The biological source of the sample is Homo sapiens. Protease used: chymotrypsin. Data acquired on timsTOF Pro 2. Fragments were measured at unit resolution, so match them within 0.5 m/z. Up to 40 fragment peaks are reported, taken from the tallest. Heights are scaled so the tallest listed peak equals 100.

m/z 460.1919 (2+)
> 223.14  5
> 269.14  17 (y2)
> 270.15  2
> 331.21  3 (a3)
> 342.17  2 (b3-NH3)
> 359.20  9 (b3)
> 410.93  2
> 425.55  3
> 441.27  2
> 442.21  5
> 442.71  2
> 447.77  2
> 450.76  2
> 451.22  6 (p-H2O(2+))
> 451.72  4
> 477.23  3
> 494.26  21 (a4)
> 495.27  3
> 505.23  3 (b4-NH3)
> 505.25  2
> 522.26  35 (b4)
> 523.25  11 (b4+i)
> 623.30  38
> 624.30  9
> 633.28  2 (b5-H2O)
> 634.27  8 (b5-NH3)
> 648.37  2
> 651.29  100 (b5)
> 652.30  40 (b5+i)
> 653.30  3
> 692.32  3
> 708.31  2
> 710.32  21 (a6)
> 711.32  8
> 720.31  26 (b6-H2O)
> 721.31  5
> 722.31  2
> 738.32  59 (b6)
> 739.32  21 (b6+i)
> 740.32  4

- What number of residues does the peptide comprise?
  It contains 7 residues.

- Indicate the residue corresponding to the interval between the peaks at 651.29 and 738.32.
  Spacing 87.03 -> serine (S), residue mass 87.03.

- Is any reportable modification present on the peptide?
  Nope.

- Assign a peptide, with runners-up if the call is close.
  RDSYESY (prob. 0.99)

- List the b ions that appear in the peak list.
  b3, b4, b5 and b6.

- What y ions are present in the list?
  y2.